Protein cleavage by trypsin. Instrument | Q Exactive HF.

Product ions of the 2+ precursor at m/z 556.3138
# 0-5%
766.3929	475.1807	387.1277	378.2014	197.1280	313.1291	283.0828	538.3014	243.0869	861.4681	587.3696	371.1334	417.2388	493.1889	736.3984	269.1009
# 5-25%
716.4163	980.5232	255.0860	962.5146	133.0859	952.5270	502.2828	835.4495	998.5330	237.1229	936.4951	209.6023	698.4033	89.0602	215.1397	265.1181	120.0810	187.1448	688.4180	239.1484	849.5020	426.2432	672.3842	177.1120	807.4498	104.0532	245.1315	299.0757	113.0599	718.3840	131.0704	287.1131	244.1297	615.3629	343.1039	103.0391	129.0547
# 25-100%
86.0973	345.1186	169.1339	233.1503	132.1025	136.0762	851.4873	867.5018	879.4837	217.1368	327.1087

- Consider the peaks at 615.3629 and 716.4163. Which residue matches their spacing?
  The step is 101.0534; threonine (T) has residue mass 101.0477 and matches it.

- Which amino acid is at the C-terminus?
  The residue is leucine or isoleucine (L/I).

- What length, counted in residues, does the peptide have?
  Residue count: 9.

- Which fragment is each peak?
  * 86.0973 = immonium L/I
* 104.0532 = immonium M
* 132.1025 = y(1)
* 136.0762 = immonium Y
* 215.1397 = y(2)-H2O
* 217.1368 = a(2)
* 233.1503 = y(2)
* 237.1229 = internal-TY-CO
* 245.1315 = b(2)
* 265.1181 = internal-TY
* 378.2014 = y(3)-H2O
* 502.2828 = b(4)
* 587.3696 = a(5)
* 615.3629 = b(5)
* 688.4180 = a(6)
* 698.4033 = b(6)-H2O
* 716.4163 = b(6)
* 851.4873 = a(7)
* 861.4681 = b(7)-H2O
* 867.5018 = y(7)
* 879.4837 = b(7)
* 952.5270 = a(8)
* 962.5146 = b(8)-H2O
* 980.5232 = b(8)
* 998.5330 = y(8)

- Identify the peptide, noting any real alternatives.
  LMTRLTYTL
Estimated confidence: 99%